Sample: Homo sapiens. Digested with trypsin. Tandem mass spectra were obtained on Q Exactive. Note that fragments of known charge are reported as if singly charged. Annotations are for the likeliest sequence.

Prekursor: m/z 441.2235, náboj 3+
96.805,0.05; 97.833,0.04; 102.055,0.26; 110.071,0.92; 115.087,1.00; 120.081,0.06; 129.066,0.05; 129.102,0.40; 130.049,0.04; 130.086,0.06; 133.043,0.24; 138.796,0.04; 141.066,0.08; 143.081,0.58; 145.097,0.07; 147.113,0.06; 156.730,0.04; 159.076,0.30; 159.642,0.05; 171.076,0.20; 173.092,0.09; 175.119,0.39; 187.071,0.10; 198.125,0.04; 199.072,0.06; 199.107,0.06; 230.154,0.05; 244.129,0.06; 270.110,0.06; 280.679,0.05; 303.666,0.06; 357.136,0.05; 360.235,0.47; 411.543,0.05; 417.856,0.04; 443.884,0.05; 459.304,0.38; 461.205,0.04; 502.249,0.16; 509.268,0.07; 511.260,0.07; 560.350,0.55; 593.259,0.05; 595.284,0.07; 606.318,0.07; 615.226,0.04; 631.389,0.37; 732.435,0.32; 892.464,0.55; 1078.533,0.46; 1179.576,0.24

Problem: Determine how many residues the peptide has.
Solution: 13 amino acid residues.

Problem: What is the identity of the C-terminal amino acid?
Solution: Arginine (R).

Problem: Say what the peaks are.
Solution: 175.119 [y1 +R]; 360.235 [y3 +GK]; 459.304 [y4 +V]; 230.154 [y4++]; 560.350 [y5 +T]; 280.679 [y5++]; 631.389 [y6 +A]; 732.435 [y7 +T]; 892.464 [y8 +C(+57.02)]; 511.260 [y9++ +E]; 1078.533 [y10 +G]; 1179.576 [y11 +T]; 143.081 [b2 +AA]; 244.129 [b3 +T]; 502.249 [y9-H2O++]; 115.087 [a2]; 141.066 [int. TG-H2O]; 145.097 [int. AT-CO]; 159.076 [int. TG]; 173.092 [int. AT]; 187.071 [int. GE]; 102.055 [immonium E]; 133.043 [immonium C(cam)]

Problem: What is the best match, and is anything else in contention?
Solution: AATGEC(+57.02)TATVGKR (confidence 99%)

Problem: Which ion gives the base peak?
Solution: What appears at m/z 115.087 is a2, namely the first 2 residues (AA), charge 1+, minus CO.

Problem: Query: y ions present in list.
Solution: y1, y3, y4, y5, y6, y7, y8, y9, y10 and y11.